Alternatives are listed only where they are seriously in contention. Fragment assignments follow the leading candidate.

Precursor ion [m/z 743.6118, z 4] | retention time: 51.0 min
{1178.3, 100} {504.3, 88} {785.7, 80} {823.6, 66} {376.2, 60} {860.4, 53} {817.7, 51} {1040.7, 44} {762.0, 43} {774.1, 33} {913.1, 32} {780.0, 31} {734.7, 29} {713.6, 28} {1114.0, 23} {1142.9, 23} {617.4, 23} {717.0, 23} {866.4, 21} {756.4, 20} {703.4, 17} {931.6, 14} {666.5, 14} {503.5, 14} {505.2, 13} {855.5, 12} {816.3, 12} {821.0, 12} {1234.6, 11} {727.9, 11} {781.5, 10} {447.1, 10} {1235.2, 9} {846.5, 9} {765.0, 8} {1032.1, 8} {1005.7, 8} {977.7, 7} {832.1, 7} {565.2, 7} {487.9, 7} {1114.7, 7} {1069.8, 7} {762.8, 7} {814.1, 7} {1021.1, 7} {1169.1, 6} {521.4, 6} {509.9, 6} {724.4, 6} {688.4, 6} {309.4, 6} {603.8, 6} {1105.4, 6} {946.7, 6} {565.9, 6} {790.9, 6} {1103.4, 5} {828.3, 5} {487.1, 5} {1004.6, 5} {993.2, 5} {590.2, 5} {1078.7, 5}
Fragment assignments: 376.2 is y1 +K[+229.1629]; 504.3 is y2 +Q; 617.4 is y3 +L; 309.4 is y3++; 688.4 is y4 +A; 447.1 is y6++ +FG; 666.5 is y10++; 717.0 is y11++ +T; 774.1 is y12++ +N; 855.5 is y13++ +Y; 913.1 is y14++ +D; 977.7 is y15++ +E; 1021.1 is y16++ +S; 1078.7 is y17++ +D; 1235.2 is y20++ +SLL; 503.5 is b2 +[+229.1629]-LC[+57.0215]; 590.2 is b3 +S; 703.4 is b4 +L; 816.3 is b5 +L; 931.6 is b6 +D; 713.6 is b10++; 821.0 is b12++ +NT; 1040.7 is b16++; 1114.0 is b17++ +F; 1142.9 is b18++ +G; 1178.3 is b19++ +A; 765.0 is y12-H2O++; 846.5 is y13-H2O++; 1169.1 is b19-H2O++; 1234.6 is b20++ or a9; 505.2 is y2 13C
Best candidate: [+229.1629]-LC[+57.0215]SLLDSEDYNTC[+57.0215]EGAFGALQK[+229.1629] + a sodium ion in place of a proton (+21.982 Da) (site open) [fairly high]
Protein: Transportin-1 (TNPO1, Q92973) | Protein positions: 141-162 | Taxon: Homo sapiens | Precursor neutral mass: 2970.418 Da

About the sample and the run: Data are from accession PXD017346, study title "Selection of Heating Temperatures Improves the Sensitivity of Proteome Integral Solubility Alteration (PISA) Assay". Sample: Homo sapiens. The study evaluates how the choice of heating temperatures affects the sensitivity of the proteome integral solubility alteration (PISA) thermal shift assay. Human cell line lysate was treated with a ligand (here 10 mM NAD) or control, heated at selected temperatures (52 and 54 °C), and the soluble fractions were compared by TMT-based quantitative proteomics. Sample conditions: material: cell line lysate. Cleavage enzyme: trypsin. Instrument: Orbitrap Fusion, CID. MS2 resolution: low (0.5 m/z tolerance).